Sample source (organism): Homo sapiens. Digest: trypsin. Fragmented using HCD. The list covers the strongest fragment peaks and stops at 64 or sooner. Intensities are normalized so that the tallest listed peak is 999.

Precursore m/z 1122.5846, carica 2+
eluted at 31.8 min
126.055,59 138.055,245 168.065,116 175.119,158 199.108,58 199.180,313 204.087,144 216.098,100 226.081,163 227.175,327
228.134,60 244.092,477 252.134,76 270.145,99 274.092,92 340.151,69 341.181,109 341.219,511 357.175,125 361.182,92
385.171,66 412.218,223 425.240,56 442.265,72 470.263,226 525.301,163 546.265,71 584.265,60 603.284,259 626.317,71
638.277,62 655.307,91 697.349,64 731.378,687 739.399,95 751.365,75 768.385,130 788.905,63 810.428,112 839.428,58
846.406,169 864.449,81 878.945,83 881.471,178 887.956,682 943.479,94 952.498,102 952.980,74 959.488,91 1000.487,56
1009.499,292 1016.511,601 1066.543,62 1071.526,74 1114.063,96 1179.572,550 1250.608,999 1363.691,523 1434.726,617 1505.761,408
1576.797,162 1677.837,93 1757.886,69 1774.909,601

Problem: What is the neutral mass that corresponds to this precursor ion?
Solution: By the relation M = (m/z − 1.00728) × 2, M is 2243.155 Da.

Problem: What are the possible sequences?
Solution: IINEPTAAAIAYGLDKGGQGER
How sure: secure, 99%
Other candidates: -

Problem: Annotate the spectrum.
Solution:
ion	m/z
y1	175.119
y3	361.182
y5	546.265
y6	603.284
y7	731.378
y8	846.406
y9	959.488
y10	1016.511
y11	1179.572
y12	1250.608
y13	1363.691
y14	1434.726
y15	1505.761
y16	1576.797
y16²⁺	788.905
y17	1677.837
y17²⁺	839.428
y18	1774.909
y18²⁺	887.956
y20²⁺	1009.499
b2	227.175
b3	341.219
b4	470.263
b7	739.399
b8	810.428
b9	881.471
y18-NH3	1757.886
y18-H2O²⁺	878.945
y19-H2O²⁺	943.479
y20-H2O²⁺	1000.487
b9-NH3	864.449
a2	199.180
a4	442.265
parent-NH3²⁺	1114.063
int PT	199.108
int NE-CO	216.098
int NE-H2O	226.081
int IN	228.134
int NE	244.092
int PTA-H2O	252.134
int PTA	270.145
int PTAA	341.181
int INE	357.175
int PTAAA	412.218
int PTAAAI	525.301

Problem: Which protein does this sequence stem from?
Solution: Heat shock 70 kDa protein 1-like (HSPA1L, P34931), residues 174 to 195.